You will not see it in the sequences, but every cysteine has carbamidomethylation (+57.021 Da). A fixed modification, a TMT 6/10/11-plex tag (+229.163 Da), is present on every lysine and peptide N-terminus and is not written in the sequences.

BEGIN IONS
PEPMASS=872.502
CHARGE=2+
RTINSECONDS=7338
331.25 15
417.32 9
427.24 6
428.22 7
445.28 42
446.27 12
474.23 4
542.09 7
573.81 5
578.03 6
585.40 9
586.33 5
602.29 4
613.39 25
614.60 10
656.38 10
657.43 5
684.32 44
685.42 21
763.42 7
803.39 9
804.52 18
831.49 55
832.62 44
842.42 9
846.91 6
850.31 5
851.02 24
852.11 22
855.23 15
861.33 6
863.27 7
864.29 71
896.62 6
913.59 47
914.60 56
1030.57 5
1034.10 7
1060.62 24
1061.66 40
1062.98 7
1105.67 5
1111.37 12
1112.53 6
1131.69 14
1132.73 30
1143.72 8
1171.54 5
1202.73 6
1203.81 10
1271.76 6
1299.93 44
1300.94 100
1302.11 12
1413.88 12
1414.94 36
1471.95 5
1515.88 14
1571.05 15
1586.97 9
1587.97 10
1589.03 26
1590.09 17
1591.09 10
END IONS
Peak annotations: y4 = 474.23, y8 = 913.59, y9 = 1060.62, y10 = 1131.69, y11 = 1202.73, y12 = 1299.93, y13 = 1413.88, b1 = 331.25, b2 = 445.28, b4 = 613.39, b5 = 684.32, b6 = 831.49, y8-17 = 896.62, b2-18 = 427.24, b2-17 = 428.22, a2 = 417.32, a5 = 656.38, a4 or y5-17 = 585.40, b2+i = 446.27, b5+i = 685.42
Call: TNPAAFPTLQSLVR (prob. 99%)
Modified residues: only the fixed ones | Monoisotopic mass: 1742.9882 Da | Explained intensity: 36% | Protein: Glycolipid transfer protein (PAPYR_5931, A0ABQ8UIY4) | Stretches of unproven order: P7-Q10, S11-R14

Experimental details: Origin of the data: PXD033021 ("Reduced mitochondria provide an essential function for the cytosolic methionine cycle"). Biological source: Paratrimastix pyriformis. Conditions of this sample: material: cells; tmt channels: differential centrifugation subcellular fractions (LOPIT). Proteolytic enzyme: trypsin. Instrument: Orbitrap Fusion, CID. Fragments were measured at unit resolution, so match them within 0.5 m/z.